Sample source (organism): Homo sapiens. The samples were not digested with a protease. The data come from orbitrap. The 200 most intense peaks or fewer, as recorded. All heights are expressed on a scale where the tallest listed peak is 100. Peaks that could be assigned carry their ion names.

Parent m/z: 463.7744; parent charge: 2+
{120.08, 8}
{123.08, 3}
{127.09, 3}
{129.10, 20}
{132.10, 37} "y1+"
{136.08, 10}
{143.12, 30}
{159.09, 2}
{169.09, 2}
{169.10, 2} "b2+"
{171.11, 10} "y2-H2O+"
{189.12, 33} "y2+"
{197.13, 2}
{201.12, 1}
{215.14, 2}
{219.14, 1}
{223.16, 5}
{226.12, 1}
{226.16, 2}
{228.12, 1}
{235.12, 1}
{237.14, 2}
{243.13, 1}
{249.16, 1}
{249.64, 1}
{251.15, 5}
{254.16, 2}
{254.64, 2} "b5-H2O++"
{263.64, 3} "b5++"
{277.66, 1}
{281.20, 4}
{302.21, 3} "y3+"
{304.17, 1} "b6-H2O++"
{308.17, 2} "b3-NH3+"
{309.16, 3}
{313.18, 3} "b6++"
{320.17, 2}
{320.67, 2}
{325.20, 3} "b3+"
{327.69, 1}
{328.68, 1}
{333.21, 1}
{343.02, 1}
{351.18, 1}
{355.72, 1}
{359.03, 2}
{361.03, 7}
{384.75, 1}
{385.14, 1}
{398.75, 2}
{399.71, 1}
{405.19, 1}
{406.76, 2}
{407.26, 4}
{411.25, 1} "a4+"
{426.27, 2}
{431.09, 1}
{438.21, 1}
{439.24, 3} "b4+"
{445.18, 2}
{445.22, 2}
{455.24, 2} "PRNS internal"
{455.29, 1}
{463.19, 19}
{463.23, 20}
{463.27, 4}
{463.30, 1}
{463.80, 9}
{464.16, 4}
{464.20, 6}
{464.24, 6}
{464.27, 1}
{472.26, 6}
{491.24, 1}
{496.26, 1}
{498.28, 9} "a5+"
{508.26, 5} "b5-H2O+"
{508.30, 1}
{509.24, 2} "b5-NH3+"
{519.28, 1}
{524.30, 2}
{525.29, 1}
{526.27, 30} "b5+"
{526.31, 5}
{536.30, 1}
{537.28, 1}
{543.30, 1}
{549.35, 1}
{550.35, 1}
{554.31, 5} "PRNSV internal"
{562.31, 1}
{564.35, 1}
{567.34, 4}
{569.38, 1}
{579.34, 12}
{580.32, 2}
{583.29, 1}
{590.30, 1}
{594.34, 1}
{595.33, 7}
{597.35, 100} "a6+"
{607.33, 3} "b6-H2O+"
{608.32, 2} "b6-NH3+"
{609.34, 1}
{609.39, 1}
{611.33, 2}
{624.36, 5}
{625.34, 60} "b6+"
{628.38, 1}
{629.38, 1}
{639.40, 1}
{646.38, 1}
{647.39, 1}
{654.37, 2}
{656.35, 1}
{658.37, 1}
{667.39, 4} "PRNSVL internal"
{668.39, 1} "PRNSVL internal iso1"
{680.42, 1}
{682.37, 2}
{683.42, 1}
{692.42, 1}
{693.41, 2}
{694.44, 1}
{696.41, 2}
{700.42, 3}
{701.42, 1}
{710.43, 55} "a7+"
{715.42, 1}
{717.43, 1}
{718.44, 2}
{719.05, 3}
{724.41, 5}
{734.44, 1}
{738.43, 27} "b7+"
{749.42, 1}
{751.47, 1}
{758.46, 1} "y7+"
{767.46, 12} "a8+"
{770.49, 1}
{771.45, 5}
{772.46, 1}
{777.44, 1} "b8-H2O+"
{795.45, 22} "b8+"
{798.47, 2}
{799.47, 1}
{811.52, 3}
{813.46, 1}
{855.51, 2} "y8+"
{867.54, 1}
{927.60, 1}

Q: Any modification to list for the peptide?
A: No, none.

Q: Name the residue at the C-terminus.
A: L/I = leucine or isoleucine.

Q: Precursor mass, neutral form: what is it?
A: Neutral mass: 925.534 Da; formula: (m/z − 1.00728) × 2.

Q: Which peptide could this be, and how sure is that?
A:
1. APRNSVLGL (confidence 99%)

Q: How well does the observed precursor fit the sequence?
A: With a calculated m/z of 463.7745, the error comes to -0.3 ppm.

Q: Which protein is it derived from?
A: Probable carboxypeptidase X1 (CPXM1, Q96SM3), residues 21 to 29.

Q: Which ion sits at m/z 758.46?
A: You are looking at y7+ at m/z 758.46, which corresponds to the last 7 residues (RNSVLGL), charge 1+.

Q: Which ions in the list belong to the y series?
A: y1, y2, y3, y7 and y8.